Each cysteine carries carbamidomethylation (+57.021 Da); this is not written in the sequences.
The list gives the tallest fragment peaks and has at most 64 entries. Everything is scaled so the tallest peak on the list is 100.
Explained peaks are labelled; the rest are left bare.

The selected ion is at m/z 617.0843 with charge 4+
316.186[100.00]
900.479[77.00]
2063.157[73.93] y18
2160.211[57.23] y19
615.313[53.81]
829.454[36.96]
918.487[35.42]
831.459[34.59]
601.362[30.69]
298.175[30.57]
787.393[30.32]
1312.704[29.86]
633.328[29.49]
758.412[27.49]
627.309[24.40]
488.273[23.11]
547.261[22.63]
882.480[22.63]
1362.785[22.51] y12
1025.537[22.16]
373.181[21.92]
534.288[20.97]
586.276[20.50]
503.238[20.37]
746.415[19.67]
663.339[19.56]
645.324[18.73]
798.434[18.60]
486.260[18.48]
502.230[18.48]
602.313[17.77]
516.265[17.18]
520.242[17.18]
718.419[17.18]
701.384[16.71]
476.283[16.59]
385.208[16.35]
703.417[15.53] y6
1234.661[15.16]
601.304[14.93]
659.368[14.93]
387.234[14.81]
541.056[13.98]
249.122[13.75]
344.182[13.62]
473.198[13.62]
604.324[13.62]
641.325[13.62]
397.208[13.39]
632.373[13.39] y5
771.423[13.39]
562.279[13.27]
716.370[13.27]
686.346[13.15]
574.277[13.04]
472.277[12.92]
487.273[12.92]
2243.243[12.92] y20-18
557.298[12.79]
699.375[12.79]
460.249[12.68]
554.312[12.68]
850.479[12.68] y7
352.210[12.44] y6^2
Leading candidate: GM[+15.9949]TPPDYLLVKPLSSFAESLRK
Match confidence: fairly confident, 90%
Other contenders: none
PTMs: oxidation on M2
Precursor mass error: +1.8 ppm
Bond coverage: 6 of 21
From protein: non-specific protein-tyrosine kinase (CCNA_00163, A0A0H3C4L4)
Position in protein: 507-528
Organism: Caulobacter vibrioides

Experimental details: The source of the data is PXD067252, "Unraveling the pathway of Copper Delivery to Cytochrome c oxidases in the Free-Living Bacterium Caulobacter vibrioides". The sample was sourced from Caulobacter vibrioides NA1000. Proteins were subjected to digestion with trypsin. The experiment used timsTOF Pro as its mass spectrometer.